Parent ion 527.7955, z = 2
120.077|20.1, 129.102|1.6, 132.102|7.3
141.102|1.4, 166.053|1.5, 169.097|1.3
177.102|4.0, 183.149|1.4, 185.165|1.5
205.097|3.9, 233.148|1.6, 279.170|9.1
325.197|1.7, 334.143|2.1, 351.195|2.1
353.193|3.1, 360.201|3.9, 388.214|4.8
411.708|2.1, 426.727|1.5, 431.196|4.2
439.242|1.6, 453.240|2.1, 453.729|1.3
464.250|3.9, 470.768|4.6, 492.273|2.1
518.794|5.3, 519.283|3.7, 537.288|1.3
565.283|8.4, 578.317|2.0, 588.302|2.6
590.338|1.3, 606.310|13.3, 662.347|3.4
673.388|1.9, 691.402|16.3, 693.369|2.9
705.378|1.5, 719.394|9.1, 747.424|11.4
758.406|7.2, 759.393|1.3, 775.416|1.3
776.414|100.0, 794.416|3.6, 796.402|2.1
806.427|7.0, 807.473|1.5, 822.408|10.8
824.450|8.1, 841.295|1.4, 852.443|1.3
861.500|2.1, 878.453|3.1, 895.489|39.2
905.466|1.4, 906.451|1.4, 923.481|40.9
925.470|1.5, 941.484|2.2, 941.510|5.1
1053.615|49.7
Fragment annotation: [(132.102, "y1 +L"), (279.170, "y2 +F"), (492.273, "y9^2+"), (169.097, "b2 +AP"), (325.197, "b3 +R"), (519.283, "b5 +HG"), (606.310, "b6 +S"), (719.394, "b7 +L"), (360.201, "b7^2+"), (776.414, "b8 +G"), (923.481, "b9 +F"), (588.302, "b6-H2O"), (351.195, "b7-H2O^2+"), (758.406, "b8-H2O"), (759.393, "b8-NH3"), (905.466, "b9-H2O"), (906.451, "b9-NH3"), (453.240, "b9-H2O^2+"), (453.729, "b9-NH3^2+"), (141.102, "a2"), (578.317, "a6"), (691.402, "a7"), (895.489, "a9"), (177.102, "int GF-CO"), (205.097, "int GF")]
First choice: APRHGSLGFL [very high]
Modifications: none
Calculated monoisotopic mass: 1053.5720 Da
Intensity explained: 59%

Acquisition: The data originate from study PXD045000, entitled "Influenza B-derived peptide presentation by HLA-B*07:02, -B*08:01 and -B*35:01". Species of origin: Homo sapiens. Sample conditions: strain: C1R.B*07:02; material: B-lymphoblastoid cells; genotype: transfected with HLA-B*07:02; treatment: uninfected; extract: HLA class I peptides immunopurified with W6/32 antibody; fraction: pool 2. Protease treatment was omitted before the peptides were measured. Acquired on Q Exactive.